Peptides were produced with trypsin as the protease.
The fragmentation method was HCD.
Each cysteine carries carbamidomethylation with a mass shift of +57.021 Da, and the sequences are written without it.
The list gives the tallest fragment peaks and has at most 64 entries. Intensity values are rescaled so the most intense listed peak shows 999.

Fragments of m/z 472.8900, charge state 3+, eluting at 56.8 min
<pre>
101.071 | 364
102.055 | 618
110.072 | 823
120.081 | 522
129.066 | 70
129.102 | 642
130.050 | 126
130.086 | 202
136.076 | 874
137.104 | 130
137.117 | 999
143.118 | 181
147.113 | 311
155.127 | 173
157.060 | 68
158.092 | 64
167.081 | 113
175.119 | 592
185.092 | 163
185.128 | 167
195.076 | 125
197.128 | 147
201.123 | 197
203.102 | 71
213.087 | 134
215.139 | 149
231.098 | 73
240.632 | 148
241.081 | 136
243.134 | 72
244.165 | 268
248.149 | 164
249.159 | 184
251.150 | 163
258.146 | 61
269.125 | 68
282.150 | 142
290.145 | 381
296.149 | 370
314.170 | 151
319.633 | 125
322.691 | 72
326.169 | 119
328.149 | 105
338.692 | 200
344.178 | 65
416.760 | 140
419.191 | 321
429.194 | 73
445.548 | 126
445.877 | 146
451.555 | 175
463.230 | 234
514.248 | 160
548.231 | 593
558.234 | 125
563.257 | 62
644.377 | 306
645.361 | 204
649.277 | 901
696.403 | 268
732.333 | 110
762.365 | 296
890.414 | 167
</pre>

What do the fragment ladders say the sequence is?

Charge 3+ and m/z 472.8900 put the neutral mass of the precursor at 1415.648 Da.

We read the y series from the C-terminus, starting from water plus a proton (19.018):
y1 175.119: +156.101 = R
y2 290.145: +115.026 = D
y3 419.191: +129.046 = E
y4 548.231: +129.040 = E
y5 649.277: +101.046 = T
y6 762.365: +113.088 = L/I
y7 890.414: +128.049 = Q
Going from the last y ion to the whole peptide (MH+): 526.24 = residues not identified by this step

What the steps support is <gap 526.24>QLTEEDR; they leave the rest open. Mass does not tell L from I, so L stands for either.

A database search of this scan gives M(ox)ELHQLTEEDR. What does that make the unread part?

526.24: M(ox)ELH, 526.221 by calculation
Its calculated mass is 1415.635 Da, and the precursor gives 1415.648.

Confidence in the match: very strong
Peak labels:
y5	649.277
imm. H	110.072
imm. E	102.055
y4	548.231
y1	175.119
y2	290.145
imm. Q	101.071
y3	419.191
y6	762.365
b4-CH4SO	463.230
precursor-CH4SO+++	451.555
y7	890.414
y8++	514.248
b2-CH4SO	213.087
b5-NH3++	319.633
b3-CH4SO	326.169
b5++	328.149
y1-NH3	158.092